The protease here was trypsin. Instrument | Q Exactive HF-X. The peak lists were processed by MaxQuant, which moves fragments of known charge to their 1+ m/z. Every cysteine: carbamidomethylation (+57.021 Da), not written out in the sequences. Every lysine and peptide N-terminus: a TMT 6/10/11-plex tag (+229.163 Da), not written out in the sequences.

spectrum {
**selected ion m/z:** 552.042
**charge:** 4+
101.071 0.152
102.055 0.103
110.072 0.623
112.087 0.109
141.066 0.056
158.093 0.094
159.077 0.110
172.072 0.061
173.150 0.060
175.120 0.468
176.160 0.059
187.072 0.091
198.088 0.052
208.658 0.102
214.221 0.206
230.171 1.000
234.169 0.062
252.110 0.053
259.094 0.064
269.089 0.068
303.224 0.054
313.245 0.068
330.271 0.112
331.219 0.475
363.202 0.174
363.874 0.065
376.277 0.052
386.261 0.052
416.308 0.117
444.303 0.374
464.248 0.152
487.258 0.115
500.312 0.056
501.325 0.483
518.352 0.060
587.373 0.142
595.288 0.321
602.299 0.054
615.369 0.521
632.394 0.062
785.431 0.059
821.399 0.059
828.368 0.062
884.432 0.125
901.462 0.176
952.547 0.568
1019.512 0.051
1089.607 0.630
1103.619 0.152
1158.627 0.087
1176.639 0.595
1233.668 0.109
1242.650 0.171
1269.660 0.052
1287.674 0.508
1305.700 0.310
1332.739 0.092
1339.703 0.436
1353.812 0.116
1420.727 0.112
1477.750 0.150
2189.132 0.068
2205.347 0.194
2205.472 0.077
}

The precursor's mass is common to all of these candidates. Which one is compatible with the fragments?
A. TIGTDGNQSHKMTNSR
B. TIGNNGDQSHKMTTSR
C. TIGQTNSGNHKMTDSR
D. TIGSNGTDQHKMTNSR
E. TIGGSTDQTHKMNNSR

It's B: TIGNNGDQSHKMTTSR. Match counts for b and y ions: 4 for A, 13 for B, 4 for C, 4 for D and 4 for E.

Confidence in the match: 0.99
Assignments:
m/z 101.071: imm(Q)
m/z 110.072: imm(H)
m/z 112.087: imm(R-NH3)
m/z 158.093: y1-NH3
m/z 172.072: internal GN
m/z 175.120: y1
m/z 230.171: whole tag
m/z 303.224: a1
m/z 331.219: b1
m/z 363.202: y3
m/z 363.874: y7+++
m/z 416.308: a2
m/z 444.303: b2
m/z 464.248: y4
m/z 501.325: b3
m/z 587.373: a4
m/z 595.288: y5
m/z 615.369: b4
m/z 884.432: b7-NH3
m/z 901.462: b7
m/z 952.547: y6
m/z 1089.607: y7
m/z 1158.627: y8-H2O
m/z 1176.639: y8
m/z 1287.674: y9-NH3